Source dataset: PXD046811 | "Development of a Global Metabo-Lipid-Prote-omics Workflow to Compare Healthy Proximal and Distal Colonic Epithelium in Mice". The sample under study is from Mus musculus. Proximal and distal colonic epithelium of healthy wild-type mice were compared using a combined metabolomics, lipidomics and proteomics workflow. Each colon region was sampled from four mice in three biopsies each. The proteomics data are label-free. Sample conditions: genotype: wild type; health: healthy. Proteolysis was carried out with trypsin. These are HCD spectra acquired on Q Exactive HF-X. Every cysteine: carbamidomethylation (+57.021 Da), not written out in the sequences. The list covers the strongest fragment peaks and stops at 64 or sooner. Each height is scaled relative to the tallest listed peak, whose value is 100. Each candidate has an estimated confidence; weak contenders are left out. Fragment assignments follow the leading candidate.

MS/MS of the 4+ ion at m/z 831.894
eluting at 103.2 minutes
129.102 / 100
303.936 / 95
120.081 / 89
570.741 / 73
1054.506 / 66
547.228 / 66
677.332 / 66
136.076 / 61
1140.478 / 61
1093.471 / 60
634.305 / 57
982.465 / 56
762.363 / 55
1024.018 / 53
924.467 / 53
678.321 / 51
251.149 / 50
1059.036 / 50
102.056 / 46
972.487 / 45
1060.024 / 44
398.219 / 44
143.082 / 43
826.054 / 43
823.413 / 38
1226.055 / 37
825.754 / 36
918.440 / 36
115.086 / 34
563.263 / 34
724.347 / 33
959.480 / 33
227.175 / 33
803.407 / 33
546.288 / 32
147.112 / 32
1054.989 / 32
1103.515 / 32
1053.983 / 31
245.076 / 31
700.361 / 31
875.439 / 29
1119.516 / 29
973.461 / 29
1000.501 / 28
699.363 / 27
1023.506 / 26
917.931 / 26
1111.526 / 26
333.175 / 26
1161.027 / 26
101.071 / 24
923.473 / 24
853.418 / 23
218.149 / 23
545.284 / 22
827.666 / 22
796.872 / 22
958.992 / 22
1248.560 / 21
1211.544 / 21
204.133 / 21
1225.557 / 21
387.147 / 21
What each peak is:
Imm-Q: 101.07
Imm-E: 102.06
y1-18: 129.10
y1: 147.11
y2: 218.15
y3: 333.18
y5: 563.26
y6: 634.31
y7: 762.36
b13^2: 796.87
b14^2: 853.42
y8: 875.44
b15^2: 917.93
b15^2 13C: 918.44
b16-18^2: 973.46
b16^2: 982.47
b18^2: 1103.52
y10: 1119.52
b19^2: 1161.03
b20^2: 1225.56
b20^2 13C: 1226.06
y11: 1248.56
Likeliest peptide: RALETQM(ox)EEMKTQLEELEDELQATEDAK
ID confidence: more likely than not
Lower-ranked matches: RALETQMEEM(ox)KTQLEELEDELQATEDAK (less likely)
Protein match: Myosin-11 (Myh11, Q69ZX3); Taxon: Mus musculus
Probably co-isolated: AAEDYGVIKTDMFQTVDLYEGK (3+), giving b2 143.08, y2 204.13, b4 387.15, y6 724.35, y7 823.41, y8 924.47